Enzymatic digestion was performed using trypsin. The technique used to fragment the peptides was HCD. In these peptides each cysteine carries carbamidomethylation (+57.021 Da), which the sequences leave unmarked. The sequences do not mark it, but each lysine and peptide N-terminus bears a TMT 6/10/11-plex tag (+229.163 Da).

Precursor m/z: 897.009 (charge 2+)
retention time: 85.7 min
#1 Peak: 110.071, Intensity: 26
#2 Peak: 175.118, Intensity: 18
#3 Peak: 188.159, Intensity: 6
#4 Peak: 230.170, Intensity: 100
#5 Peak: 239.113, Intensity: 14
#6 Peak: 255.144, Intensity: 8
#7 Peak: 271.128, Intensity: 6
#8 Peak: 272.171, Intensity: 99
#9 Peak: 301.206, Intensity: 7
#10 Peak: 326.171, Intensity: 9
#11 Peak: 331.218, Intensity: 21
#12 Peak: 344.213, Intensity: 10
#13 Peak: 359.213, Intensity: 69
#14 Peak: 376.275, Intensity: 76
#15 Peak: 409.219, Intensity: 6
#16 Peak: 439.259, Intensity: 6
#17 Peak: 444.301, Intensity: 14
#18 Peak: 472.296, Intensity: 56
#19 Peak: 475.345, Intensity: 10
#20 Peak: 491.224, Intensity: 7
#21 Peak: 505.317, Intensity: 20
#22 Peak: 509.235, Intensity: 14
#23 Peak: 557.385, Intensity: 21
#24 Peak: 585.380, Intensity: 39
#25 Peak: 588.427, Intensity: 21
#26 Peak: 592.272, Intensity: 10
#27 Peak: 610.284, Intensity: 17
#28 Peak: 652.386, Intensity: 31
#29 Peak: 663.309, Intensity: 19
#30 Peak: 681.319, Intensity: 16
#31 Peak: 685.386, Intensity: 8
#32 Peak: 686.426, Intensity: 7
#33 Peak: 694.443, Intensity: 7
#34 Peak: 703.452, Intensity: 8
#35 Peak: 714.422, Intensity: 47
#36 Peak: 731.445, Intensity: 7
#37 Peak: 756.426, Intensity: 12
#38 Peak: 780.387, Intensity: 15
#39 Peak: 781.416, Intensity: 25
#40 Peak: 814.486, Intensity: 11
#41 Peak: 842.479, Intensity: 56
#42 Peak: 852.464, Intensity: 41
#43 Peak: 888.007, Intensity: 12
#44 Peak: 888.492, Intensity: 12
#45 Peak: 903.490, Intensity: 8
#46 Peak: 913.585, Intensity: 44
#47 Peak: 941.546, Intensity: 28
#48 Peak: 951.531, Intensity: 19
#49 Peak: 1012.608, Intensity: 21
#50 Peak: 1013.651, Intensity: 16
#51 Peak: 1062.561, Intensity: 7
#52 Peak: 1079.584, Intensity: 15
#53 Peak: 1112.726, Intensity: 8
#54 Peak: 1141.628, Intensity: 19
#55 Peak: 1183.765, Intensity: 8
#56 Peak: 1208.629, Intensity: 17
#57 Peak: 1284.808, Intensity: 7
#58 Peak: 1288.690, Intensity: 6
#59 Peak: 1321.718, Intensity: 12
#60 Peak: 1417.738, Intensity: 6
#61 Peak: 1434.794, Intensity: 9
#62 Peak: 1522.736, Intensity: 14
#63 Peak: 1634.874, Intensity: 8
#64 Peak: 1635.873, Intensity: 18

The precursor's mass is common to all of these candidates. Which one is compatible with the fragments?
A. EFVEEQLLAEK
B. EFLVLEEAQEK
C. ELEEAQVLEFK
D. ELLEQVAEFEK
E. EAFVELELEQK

Option D. Count of matched b and y ions: 6 for A, 6 for B, 8 for C, 18 for D and 4 for E.

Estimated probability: 0.99
Assigned peaks:
| m/z | ion |
|---|---|
| 376.275 | y1 |
| 505.317 | y2 |
| 652.386 | y3 |
| 852.464 | y5 |
| 951.531 | y6 |
| 1079.584 | y7 |
| 1208.629 | y8 |
| 1321.718 | y9 |
| 1434.794 | y10 |
| 359.213 | b1 |
| 472.296 | b2 |
| 585.380 | b3 |
| 714.422 | b4 |
| 842.479 | b5 |
| 941.546 | b6 |
| 1141.628 | b8 |
| 1288.690 | b9 |
| 1417.738 | b10 |
| 1062.561 | y7-NH3 |
| 331.218 | a1 |
| 444.301 | a2 |
| 557.385 | a3 |
| 686.426 | a4 |
| 814.486 | a5 |
| 888.007 | prec-H2O++ |
| 888.492 | prec-NH3++ |
| 230.170 | intact tag |
Likely co-fragmented peptide: GGPPFAFVEFEDPR [z=2] - y1 175.118, y2 272.171, b2 344.213, y5 663.309, b5 685.386, b6 756.426, b7 903.490, b12 1522.736